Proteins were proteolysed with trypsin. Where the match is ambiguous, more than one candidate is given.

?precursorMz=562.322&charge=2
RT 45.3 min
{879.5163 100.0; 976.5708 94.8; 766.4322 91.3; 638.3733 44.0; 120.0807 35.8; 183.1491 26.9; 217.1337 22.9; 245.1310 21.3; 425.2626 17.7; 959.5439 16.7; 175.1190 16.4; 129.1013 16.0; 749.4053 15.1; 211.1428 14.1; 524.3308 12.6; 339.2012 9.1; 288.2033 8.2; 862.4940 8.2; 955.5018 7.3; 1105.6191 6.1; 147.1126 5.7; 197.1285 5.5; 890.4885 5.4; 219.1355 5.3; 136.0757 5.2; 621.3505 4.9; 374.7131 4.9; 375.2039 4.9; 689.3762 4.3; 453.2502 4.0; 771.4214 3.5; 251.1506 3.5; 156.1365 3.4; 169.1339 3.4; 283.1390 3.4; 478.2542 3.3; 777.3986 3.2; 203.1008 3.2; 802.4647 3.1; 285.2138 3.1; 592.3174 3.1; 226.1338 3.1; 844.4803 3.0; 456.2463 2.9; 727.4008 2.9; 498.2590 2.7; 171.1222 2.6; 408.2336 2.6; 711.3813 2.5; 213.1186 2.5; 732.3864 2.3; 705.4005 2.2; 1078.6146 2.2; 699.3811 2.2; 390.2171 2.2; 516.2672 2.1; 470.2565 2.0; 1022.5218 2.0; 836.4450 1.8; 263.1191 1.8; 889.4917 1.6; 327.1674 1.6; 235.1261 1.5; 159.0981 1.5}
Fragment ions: y1 = 175.1190, y2 = 288.2033, y3 = 425.2626, y4 = 524.3308, y5 = 638.3733, y6 = 766.4322, y7 = 879.5163, y8 = 976.5708, b2 = 245.1310, b6 = 699.3811, b7 = 836.4450, y3-NH3 = 408.2336, y5-NH3 = 621.3505, y6-NH3 = 749.4053, y6-NH3++ = 375.2039, y7-NH3 = 862.4940, y8-NH3 = 959.5439, a2 = 217.1337, internal PL-CO = 183.1491, internal PL = 211.1428, internal HI = 251.1506, internal PLQ = 339.2012, internal PLQNVH = 689.3762, F immonium = 120.0807
Possible sequences: {"FPLQNVHIR": 0.99}
Modified residues: none | Formula: C52H82N16O12 | Matched intensity: 80% | Backbone bonds with an ion: 8 of 8 | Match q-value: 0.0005 | Observed mass: 1122.629 Da